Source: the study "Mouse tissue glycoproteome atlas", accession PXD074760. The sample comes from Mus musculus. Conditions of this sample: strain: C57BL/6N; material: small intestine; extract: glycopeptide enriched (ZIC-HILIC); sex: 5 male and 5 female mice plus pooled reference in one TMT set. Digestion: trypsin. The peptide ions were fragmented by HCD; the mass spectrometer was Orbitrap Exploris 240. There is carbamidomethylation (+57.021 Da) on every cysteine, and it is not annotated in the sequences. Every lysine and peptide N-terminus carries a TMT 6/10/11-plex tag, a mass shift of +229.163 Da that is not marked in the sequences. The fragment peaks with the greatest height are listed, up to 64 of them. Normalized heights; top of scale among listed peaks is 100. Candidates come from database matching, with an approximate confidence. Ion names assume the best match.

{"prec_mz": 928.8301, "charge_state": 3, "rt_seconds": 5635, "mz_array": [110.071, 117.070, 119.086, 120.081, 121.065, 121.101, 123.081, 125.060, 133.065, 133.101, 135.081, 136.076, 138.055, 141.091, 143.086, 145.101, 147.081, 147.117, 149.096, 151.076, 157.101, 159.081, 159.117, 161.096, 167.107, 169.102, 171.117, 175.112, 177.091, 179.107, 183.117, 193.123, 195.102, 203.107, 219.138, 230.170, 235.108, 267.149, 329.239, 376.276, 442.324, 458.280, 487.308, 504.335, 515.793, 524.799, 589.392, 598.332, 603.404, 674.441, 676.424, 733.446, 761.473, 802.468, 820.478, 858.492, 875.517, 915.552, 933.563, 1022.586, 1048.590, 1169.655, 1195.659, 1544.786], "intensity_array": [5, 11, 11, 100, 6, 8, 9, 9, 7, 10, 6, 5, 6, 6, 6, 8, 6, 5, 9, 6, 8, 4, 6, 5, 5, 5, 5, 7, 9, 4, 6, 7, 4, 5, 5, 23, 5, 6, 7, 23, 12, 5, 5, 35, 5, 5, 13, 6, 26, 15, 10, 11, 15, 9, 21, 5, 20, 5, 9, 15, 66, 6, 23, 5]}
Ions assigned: y1+ 376.28, y2+ 504.34, y3+ 603.40, y4+ 674.44, y5+ 761.47, y6+ 875.52, y7+ 1022.59, y8+ 1169.66, b1+ 329.24, b2+ 442.32, b3+ 589.39, b4+ 676.42, b5+ 733.45, b6+ 820.48, b7+ 933.56, b8+ 1048.59, b9+ 1195.66, b12+ 1544.79, y2-NH3+ 487.31, y6-NH3+ 858.49, b6-H2O+ 802.47, b7-H2O+ 915.55, FS internal 235.11, F immonium 120.08, whole tag 230.17
Candidate: VIFSGSLDFFSDAFFNSAVQK
Assignment confidence: near certain
Alternative assignments: none found
PTMs: only the fixed ones
Precursor mass error: +3.9 ppm
Matched intensity: 66%
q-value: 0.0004
Protein: Dolichyl-diphosphooligosaccharide--protein glycosyltransferase 48 kDa subunit (Ddost, O54734)
Organism: Mus musculus